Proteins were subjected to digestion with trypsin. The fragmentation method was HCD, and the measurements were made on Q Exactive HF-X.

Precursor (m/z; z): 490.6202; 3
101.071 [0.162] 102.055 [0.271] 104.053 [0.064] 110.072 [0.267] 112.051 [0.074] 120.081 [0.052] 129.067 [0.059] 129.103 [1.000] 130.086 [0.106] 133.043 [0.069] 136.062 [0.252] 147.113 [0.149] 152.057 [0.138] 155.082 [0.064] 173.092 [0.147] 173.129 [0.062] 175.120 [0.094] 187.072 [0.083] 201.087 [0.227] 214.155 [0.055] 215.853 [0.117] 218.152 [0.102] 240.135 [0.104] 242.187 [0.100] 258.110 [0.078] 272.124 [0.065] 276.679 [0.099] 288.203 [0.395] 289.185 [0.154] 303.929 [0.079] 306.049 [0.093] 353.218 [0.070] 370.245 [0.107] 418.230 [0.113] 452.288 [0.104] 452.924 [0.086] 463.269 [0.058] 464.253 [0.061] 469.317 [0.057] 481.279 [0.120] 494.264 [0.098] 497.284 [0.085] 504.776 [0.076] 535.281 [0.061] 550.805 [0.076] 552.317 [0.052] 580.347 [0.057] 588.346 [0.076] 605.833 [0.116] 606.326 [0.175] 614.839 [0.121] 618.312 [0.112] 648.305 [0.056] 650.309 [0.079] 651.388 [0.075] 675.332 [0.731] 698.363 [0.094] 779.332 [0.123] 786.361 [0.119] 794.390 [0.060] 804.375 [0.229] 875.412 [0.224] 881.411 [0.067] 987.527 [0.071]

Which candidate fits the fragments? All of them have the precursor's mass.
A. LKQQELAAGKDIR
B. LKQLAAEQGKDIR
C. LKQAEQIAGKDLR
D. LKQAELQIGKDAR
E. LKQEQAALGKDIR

Result: B, LKQLAAEQGKDIR. Number of matched b and y ions: 7 for A, 9 for B, 7 for C, 5 for D and 7 for E.

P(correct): 99%
Peak identities:
101.071  Imm-Q
102.055  Imm-E
175.120  y1
242.187  b2
288.203  y2
353.218  b3-NH3
370.245  b3
452.924  y12+++
494.264  y9++
550.805  y10++
588.346  y5
605.833  y11-H2O++
606.326  y11-NH3++
614.839  y11++
987.527  y9
Apparently also in the isolation window: QKIVQAEGEAEAAK/3 at m/z 491.26, with y1 147.113, y2 218.152, y3 289.185, y4 418.230, b4 469.317, y6 618.312, y7 675.332, y8 804.375, y9 875.412